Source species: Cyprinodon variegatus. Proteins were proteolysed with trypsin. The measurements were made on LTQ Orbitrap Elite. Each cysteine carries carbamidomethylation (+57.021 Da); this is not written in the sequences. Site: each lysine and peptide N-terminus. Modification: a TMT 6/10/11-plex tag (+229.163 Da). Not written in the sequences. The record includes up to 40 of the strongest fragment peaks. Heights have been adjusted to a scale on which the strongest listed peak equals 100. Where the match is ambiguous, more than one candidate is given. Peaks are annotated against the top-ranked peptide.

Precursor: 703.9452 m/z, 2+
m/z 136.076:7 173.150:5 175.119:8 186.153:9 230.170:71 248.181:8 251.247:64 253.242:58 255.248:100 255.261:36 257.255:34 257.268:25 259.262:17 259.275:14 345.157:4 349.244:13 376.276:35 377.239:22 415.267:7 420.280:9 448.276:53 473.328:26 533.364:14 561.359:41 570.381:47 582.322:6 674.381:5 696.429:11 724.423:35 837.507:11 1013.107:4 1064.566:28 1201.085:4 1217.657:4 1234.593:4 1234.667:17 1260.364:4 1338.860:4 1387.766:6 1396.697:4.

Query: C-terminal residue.
K = lysine.

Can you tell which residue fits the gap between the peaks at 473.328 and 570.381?
The gap equals 97.053 and corresponds to proline (P), which has a residue mass of 97.053.

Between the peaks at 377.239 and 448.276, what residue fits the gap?
The gap is 71.037, which matches alanine (A), residue mass 71.037.

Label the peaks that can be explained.
ion	m/z
intact tag	230.170
b2	448.276
y3	570.381
b3	561.359
b4	724.423
y1	376.276
y2	473.328
b1	377.239
a3	533.364
a1	349.244
a4	696.429
b5	837.507
a2	420.280
imm Y	136.076

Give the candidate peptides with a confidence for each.
FAIYLPPK (near certain)

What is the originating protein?
S-formylglutathione hydrolase (A0A3Q2CQT8), residues 84 to 91; it is shared, with other genes numbering 1.